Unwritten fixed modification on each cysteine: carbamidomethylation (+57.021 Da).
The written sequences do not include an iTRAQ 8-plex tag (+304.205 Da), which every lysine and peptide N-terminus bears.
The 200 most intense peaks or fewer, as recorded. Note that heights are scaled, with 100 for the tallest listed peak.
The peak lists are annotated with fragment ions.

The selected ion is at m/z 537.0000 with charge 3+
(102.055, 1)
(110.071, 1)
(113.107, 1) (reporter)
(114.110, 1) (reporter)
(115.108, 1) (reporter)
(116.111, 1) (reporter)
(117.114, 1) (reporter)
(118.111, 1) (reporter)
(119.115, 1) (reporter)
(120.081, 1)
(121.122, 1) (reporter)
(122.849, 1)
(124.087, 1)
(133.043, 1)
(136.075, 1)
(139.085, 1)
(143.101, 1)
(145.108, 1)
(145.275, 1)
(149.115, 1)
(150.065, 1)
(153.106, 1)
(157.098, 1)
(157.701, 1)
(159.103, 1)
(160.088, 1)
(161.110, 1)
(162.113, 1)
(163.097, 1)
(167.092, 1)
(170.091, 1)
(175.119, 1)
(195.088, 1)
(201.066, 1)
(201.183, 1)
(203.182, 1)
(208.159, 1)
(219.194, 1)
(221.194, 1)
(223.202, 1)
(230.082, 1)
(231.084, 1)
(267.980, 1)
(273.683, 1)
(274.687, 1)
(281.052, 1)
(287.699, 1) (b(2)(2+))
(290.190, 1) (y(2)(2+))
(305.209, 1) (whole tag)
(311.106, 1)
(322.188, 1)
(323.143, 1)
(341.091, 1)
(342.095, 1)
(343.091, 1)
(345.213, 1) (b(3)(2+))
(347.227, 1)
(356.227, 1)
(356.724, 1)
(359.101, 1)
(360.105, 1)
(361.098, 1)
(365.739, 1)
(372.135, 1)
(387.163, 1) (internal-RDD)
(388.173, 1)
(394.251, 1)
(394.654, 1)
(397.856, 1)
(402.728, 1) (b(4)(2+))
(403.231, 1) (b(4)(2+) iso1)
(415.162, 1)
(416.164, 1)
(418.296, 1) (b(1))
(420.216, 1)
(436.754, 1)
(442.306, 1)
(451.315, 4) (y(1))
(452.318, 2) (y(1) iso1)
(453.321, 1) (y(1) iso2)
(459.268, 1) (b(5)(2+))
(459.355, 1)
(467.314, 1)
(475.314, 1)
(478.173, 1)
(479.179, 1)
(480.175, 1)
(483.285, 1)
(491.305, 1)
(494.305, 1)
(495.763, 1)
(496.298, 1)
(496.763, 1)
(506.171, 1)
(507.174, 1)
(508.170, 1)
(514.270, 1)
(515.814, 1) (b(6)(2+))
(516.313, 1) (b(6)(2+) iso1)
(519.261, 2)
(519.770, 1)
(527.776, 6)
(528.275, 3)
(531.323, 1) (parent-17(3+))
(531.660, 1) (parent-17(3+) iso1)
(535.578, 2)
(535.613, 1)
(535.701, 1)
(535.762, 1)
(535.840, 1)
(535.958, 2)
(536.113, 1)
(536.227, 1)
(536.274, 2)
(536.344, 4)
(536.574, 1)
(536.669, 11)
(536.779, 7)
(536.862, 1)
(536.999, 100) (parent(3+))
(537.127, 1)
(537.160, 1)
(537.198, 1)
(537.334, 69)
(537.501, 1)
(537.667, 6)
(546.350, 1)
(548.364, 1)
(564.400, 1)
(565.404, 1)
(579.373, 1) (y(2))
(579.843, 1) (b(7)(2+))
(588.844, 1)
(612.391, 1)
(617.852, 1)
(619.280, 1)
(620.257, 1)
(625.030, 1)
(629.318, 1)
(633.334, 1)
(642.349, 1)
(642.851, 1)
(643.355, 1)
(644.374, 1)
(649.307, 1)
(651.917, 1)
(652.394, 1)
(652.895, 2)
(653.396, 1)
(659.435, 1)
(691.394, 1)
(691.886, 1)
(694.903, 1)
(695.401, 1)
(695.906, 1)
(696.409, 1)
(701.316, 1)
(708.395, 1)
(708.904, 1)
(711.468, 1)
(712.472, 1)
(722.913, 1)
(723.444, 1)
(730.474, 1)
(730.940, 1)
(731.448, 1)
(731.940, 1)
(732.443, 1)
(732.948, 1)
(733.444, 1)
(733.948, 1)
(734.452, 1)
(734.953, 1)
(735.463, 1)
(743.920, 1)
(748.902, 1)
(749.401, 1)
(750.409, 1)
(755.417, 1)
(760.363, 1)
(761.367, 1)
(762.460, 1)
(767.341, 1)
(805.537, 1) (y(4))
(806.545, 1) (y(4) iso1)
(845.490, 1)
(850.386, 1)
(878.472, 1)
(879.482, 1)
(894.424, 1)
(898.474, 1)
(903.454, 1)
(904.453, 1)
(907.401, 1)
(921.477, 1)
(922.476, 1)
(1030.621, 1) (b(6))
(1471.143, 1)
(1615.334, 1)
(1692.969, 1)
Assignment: IRDDLLQK (95%)
Modified residues: only the fixed ones; Formula: C57[13C]14H125N19[15N]2O20; Calculated mass: 1607.9820 Da; Precursor error: -2.4 ppm; Intensity explained: 42%; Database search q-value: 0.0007; Protein: Uncharacterized protein (PTTT1_LOCUS41998, A0A8J9SC95); Residues: 53-60; Protein's organism: Phaeodactylum tricornutum; Order not shown by the fragments: none

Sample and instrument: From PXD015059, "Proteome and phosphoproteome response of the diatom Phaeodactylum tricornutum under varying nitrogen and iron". Species of origin: Phaeodactylum tricornutum. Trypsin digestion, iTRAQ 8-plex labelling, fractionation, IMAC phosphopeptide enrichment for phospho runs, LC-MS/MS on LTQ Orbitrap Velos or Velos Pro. Recorded for this sample: material: cells. Digestion enzyme: trypsin. The data come from LTQ Orbitrap Velos.